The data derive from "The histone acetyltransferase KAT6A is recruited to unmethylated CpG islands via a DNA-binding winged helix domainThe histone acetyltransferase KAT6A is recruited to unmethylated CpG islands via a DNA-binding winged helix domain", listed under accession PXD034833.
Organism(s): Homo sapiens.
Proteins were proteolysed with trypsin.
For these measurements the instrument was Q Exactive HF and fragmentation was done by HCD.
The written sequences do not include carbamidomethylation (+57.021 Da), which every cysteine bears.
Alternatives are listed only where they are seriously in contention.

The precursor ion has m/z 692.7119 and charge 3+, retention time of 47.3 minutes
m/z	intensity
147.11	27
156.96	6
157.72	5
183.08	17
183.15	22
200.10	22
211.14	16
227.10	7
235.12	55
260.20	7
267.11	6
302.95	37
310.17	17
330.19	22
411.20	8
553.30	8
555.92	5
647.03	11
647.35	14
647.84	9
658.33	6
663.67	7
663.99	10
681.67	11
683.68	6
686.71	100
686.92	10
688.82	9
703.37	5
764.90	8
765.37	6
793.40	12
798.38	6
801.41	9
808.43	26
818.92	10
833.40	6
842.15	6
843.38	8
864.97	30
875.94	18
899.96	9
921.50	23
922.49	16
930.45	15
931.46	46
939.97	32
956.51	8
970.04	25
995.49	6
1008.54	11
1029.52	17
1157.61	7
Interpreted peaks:
147.11,y_1
260.20,y_2
764.90,y_16^2+
808.43,y_17^2+
864.97,y_18^2+
921.50,y_19^2+
970.04,y_20^2+
647.03,y_20^3+
235.12,b_2
330.19,b_3-H2O
956.51,b_10-H2O
899.96,b_19-H2O^2+
686.71,prec-H2O^3+
Best hit: HPLLSSGGPQSPLRGSTGSLK
Probability correct: 90%
Not ruled out: n/a
Formula: C89H150N28O29
Calculated mass: 2075.1124 Da
Mass error: +0.7 ppm
Share of listed intensity explained: 41%
Bonds covered: 7 of 20
Organism: Homo sapiens
Neutral mass: 2075.114 Da
Residues whose order the peaks leave open: S6-S19